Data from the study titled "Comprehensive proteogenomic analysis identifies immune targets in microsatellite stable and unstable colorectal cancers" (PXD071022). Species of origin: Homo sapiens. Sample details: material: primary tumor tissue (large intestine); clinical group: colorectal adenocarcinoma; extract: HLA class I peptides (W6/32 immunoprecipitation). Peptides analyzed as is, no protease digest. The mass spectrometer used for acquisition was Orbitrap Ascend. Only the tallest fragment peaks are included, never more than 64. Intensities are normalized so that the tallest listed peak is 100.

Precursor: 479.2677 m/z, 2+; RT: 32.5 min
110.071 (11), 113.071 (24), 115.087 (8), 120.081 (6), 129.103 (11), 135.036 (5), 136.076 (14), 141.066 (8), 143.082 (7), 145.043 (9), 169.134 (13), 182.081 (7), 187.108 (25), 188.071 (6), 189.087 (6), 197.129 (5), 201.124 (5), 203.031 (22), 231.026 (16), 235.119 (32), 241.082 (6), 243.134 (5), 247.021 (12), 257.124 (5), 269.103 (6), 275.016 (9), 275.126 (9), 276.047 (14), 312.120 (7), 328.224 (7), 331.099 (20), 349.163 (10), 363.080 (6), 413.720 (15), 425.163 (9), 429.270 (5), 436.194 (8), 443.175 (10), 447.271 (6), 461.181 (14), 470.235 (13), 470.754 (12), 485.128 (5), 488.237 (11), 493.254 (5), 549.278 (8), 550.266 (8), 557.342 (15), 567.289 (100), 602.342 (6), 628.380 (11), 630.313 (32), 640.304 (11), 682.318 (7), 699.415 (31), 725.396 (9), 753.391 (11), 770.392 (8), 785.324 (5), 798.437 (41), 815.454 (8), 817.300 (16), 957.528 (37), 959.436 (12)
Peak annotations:
328.224 y3+
602.342 y5+
815.454 y7+
143.082 b2+
257.124 b3+
493.254 b5+
630.313 b6+
413.720 b8++
447.271 y4-H2O+
115.087 a2+
470.754 precursor-NH3++
957.528 precursor+
110.071 immonium H
Candidate peptides:
  AANVHHPVL	secure
Modified residues: none
Molecular formula: C43H68N14O11
Protein: Biotinidase (BTD, P43251)
Location: 298-306
Taxon: Homo sapiens
Measured neutral mass: 956.521 Da
Residues whose order the peaks leave open: P7-V8